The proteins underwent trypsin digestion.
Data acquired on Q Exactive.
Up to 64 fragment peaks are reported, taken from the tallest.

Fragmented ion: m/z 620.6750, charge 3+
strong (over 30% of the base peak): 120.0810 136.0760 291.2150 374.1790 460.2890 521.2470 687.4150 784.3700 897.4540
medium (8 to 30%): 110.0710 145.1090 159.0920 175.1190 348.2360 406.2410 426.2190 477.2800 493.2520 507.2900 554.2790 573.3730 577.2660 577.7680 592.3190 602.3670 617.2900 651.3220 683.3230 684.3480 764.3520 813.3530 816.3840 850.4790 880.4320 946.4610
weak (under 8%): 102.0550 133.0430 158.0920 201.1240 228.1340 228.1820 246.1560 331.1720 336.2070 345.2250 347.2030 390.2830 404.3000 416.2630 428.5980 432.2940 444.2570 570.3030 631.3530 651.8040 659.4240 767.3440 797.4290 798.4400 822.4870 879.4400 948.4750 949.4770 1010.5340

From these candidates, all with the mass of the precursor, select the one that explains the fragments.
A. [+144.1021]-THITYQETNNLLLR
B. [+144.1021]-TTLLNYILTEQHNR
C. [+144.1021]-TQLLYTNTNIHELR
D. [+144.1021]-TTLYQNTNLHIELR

B
Counting the matched b and y ions gives 2 for A, 13 for B, 2 for C and 4 for D.

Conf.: confident
Ions assigned: 102.0550: E immonium, 110.0710: H immonium, 136.0760: Y immonium, 145.1090: intact tag, 158.0920: y1-NH3, 175.1190: y1, 228.1340: internal-LN, 246.1560: b1, 347.2030: b2, 426.2190: y3, 432.2940: a3, 460.2890: b3, 554.2790: y4, 573.3730: b4, 659.4240: a5, 683.3230: y5, 687.4150: b5, 767.3440: y6-NH3, 784.3700: y6, 822.4870: a6, 850.4790: b6, 879.4400: y7-H2O, 880.4320: y7-NH3, 897.4540: y7, 1010.5340: y8